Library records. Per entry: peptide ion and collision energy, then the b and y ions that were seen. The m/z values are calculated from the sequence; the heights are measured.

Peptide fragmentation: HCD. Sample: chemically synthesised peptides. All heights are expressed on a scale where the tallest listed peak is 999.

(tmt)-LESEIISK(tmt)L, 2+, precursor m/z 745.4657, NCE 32
343.254 719 b1
472.297 759 b2
489.360 210 y2
559.329 170 b3
576.392 619 y3
679.918 999 b8(2+)
688.371 500 b4
801.456 420 b5
914.540 280 b6
931.603 90 y6
1001.572 90 b7
1018.635 320 y7
1147.677 300 y8

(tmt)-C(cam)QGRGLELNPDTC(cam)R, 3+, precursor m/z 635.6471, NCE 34
175.119 333 y1
366.195 222 b4(2+)
436.197 999 y3
515.769 333 b7(2+)
572.311 111 b8(2+)
629.332 555 b9(2+)
648.277 444 y5
735.372 777 b11(2+)
762.320 111 y6
875.404 666 y7

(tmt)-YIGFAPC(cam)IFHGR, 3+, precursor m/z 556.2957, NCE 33
175.119 30 y1
185.103 40 y3(2+)
232.140 100 y2
258.638 50 y4(2+)
315.180 20 y5(2+)
369.199 160 y3
393.234 70 b1
395.195 80 y6(2+)
443.721 999 y7(2+)
479.240 80 y8(2+)
506.318 70 b2
516.268 390 y4
563.339 500 b3
629.352 310 y5
710.407 719 b4
781.445 629 b5
789.382 260 y6
886.435 490 y7
957.472 20 y8
1038.528 40 b7

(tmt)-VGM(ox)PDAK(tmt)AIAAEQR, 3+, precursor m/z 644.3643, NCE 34
175.119 140 y1
303.178 519 y2
329.239 110 b1
386.260 40 b2
503.257 20 y4
533.295 40 b3
558.340 20 y8(2+)
574.294 40 y5
587.339 50 b7(2+)
593.859 999 y9(2+)
651.372 10 y10(2+)
679.399 50 b9(2+)
687.378 30 y6
699.899 130 y11(2+)
714.918 50 b10(2+)
745.375 100 b5
750.436 40 b11(2+)
758.416 30 y7
801.927 40 y13(2+)
814.958 120 b12(2+)
878.987 30 b13(2+)

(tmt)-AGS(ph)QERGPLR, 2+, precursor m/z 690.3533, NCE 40
175.119 999 y1
288.203 40 y2
301.207 300 b1
358.229 310 b2
385.256 100 y3
428.243 80 y7(2+)
442.277 529 y4
598.378 110 y5
603.297 80 b9(2+)

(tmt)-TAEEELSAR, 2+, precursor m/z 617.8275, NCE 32
175.119 819 y1
246.156 100 y2
331.218 370 b1
333.188 90 y3
402.255 160 b2
446.272 729 y4
531.298 370 b3
575.315 380 y5
660.340 500 b4
704.357 280 y6
789.383 999 b5
833.400 130 y7
902.467 400 b6
904.437 360 y8
989.499 300 b7
1060.536 210 b8

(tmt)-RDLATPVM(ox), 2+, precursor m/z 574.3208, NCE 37
166.053 999 y1
265.122 261 y2
343.213 174 b4(2+)
362.174 586 y3
386.271 130 b1
393.737 673 b5(2+)
442.264 869 b6(2+)
463.222 87 y4
491.798 760 b7(2+)
501.298 413 b2
614.382 130 b3
685.419 391 b4
786.467 847 b5
883.520 130 b6
982.588 304 b7

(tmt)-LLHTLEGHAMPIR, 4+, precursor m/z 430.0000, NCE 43
175.119 729 y1
193.132 90 y3(2+)
288.203 150 y2
297.202 410 b3(2+)
343.254 999 b1
347.726 420 b4(2+)
362.700 60 y6(2+)
377.556 20 b8(3+)
385.256 769 y3
391.211 20 y7(2+)
404.268 40 b5(2+)
456.338 839 b2
468.789 60 b6(2+)
497.300 80 b7(2+)
516.296 210 y4
587.333 250 y5
593.397 140 b3
694.445 50 b4
724.392 20 y6
781.414 50 y7
807.529 10 b5
910.456 30 y8
936.572 20 b6
993.593 30 b7

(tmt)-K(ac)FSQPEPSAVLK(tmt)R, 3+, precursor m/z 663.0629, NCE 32
175.119 150 y1
266.692 20 y2(2+)
317.692 20 b3(2+)
372.768 20 y4(2+)
381.721 30 b4(2+)
400.276 250 b1
408.287 20 y5(2+)
430.247 10 b5(2+)
500.329 999 y7(2+)
532.377 20 y2
547.344 140 b2
613.377 220 y9(2+)
634.376 100 b3
677.406 10 y10(2+)
720.922 60 y11(2+)
762.435 360 b4
794.456 130 y12(2+)
815.566 20 y5
902.598 10 y6
907.035 60 b12(2+)
988.530 210 b6
999.651 190 y7
1128.694 20 y8
1225.747 70 y9

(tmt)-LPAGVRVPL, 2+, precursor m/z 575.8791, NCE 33
229.155 180 y2
328.223 20 y3
343.254 779 b1
404.756 40 y8(2+)
412.271 360 b6(2+)
461.805 160 b7(2+)
484.324 10 y4
510.332 40 b8(2+)
511.344 30 b3
568.366 60 b4
640.414 20 y6
667.434 30 b5
711.451 30 y7
808.504 999 y8
922.604 30 b7

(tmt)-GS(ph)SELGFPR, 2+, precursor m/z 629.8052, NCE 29
175.119 260 y1
272.172 639 y2
287.192 130 b1
419.240 150 y3
454.190 300 b2
476.262 350 y4
541.222 30 b3
589.346 999 y5
670.265 320 b4
718.388 90 y6
783.349 170 b5
805.420 519 y7
840.370 160 b6
987.439 290 b7

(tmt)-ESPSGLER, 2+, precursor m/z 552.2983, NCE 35
175.119 999 y1
304.162 50 y2
359.213 300 b1
417.246 40 y3
446.245 280 b2
474.267 90 y4
561.299 40 y5
630.330 130 b4
658.352 220 y6
687.351 659 b5
745.384 420 y7
800.435 320 b6
929.478 340 b7

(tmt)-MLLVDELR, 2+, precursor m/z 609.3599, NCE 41
175.119 999 y1
288.203 989 y2
361.211 659 b1
417.246 639 y3
474.295 589 b2
587.379 649 b3
686.447 200 b4
744.425 170 y6
801.474 799 b5
857.509 200 y7
930.517 300 b6

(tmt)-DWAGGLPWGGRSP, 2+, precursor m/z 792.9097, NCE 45
116.071 140 y1
203.103 140 y2
345.197 999 b1
359.204 20 y3
416.225 40 y4
473.247 70 y5
531.276 240 b2
602.314 170 b3
659.335 240 b4
716.357 689 b5
735.378 10 b12(2+)
756.379 150 y7
829.441 280 b6
869.463 10 y8
926.493 30 b7
983.506 70 y10
1054.543 70 y11
1226.616 10 b10
1240.622 150 y12